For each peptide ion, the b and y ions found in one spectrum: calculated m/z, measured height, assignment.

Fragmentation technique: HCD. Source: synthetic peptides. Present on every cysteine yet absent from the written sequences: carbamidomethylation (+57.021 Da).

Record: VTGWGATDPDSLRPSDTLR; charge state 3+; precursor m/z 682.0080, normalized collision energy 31
175.119 5 y1
201.123 11 b2
258.145 2 b3
389.251 14 y3
444.224 2 b4
522.793 17 y9 2+
628.833 100 y11 2+
686.347 7 y12 2+
688.362 5 y6
736.871 17 y13 2+
772.389 15 y14 2+
800.900 79 y15 2+
893.940 8 y16 2+
922.450 32 y17 2+
972.974 6 y18 2+

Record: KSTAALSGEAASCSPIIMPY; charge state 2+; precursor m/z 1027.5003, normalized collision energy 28
182.081 3 y1
279.134 100 y2
388.219 2 b4
410.174 27 y3
459.256 3 b5
494.259 2 b11 2+
537.775 1 b12 2+
572.340 5 b6
659.372 2 b7
661.306 5 b14 2+
709.833 12 b15 2+
733.395 3 y6
766.375 15 b16 2+
822.917 8 b17 2+
845.436 5 b9
888.437 5 b18 2+
916.473 4 b10
936.963 2 b19 2+
987.511 7 b11
1074.543 3 b12
1234.573 3 b13
1321.605 8 b14
1531.742 3 b16
1644.826 1 b17

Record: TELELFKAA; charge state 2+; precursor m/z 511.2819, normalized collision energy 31
161.092 9 y2
231.098 100 b2
289.187 37 y3
344.182 11 b3
436.255 27 y4
473.224 9 b4
549.340 18 y5
678.382 21 y6
791.466 32 y7

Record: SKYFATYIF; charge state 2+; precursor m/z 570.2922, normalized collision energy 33
166.086 100 y1
216.134 11 b2
279.170 26 y2
379.198 10 b3
526.266 11 b4
597.303 14 b5
698.351 25 b6
861.414 39 b7
974.498 10 b8

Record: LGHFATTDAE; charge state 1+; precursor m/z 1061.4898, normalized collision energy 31
308.172 100 b3
435.172 4 y4
455.240 47 b4
526.277 63 b5
607.257 6 y6
627.325 23 b6
728.373 11 b7
754.325 6 y7
843.400 28 b8
891.384 21 y8
914.437 19 b9
948.406 4 y9

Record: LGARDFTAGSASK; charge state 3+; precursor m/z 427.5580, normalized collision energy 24
147.113 3 y1
171.113 3 b2
234.145 5 y2
257.143 1 b5 2+
260.640 3 y6 2+
305.182 3 y3
311.164 2 y7 2+
381.201 4 b7 2+
392.214 6 y4
416.719 2 b8 2+
449.235 33 y5
513.278 3 b5
520.273 33 y6
555.781 15 y11 2+
584.291 100 y12 2+
621.320 7 y7
660.346 9 b6
761.394 8 b7
832.431 2 b8

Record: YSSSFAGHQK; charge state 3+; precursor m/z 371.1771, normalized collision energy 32
147.113 10 y1
206.619 5 y3 2+
235.130 4 y4 2+
251.103 13 b2
270.648 8 y5 2+
275.171 26 y2
344.182 18 y6 2+
387.698 10 y7 2+
412.230 23 y3
431.214 7 y8 2+
469.252 64 y4
474.730 2 y9 2+
483.209 1 b9 2+
540.289 100 y5
687.357 38 y6
774.389 30 y7
861.421 4 y8